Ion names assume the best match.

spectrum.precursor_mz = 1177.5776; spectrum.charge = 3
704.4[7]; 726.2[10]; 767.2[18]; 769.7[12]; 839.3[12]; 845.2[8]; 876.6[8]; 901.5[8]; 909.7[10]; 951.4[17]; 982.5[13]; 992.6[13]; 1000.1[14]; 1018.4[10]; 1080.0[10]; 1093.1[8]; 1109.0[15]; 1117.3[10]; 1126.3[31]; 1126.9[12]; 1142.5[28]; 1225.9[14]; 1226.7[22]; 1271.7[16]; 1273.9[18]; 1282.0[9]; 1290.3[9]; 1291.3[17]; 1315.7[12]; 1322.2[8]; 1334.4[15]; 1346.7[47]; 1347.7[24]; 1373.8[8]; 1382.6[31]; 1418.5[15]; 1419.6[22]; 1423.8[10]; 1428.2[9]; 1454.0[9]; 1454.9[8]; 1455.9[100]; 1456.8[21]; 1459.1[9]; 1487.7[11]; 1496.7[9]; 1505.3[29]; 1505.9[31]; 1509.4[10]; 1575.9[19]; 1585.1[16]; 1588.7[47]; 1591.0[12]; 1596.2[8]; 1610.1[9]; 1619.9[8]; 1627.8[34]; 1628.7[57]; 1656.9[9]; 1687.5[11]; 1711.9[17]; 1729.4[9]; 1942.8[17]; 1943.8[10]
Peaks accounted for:
- 1455.9: y26++
- 1346.7: y24++
- 1588.7: y14
- 1627.8: y30++
- 1126.3: y20++
- 1382.6: y25++
- 1505.3: y27++
- 1142.5: y10
- 767.2: b7
- 951.4: b9
- 1418.5: y12
- 1000.1: b19++
- 1225.9: y22++
- 982.5: y17++
- 1018.4: y18++
- 1656.9: b30++
- 1290.3: y23++
Proposed peptides:
1. FQSSAVM[+15.9949]ALQEASEAYLVGLFEDTNLC[+57.0215]AIHAK via the M+1 peak (85%)
Modifications: oxidation on M7 and carbamidomethylation on C27 | Formula: C155H241N39O51S2 | Monoisotopic mass: 3528.6905 Da | Backbone bonds with an ion: 15 of 31 | Protein match: Histone H3.2 (H3C15, Q71DI3) | Location: 85-116 | Precursor neutral mass: 3529.711 Da (M+1 peak) | Order taken from the database: F1-Q2, S3-A5, E11-A12, S13-E14, Y16-V18, F21-E22, D23-H30, A31-K32

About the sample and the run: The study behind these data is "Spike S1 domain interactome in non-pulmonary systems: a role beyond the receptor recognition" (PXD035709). Derived from Homo sapiens. Protease for the digest: trypsin. Mass spectrometer LTQ, fragmentation CID. MS2 resolution: low (0.5 m/z tolerance).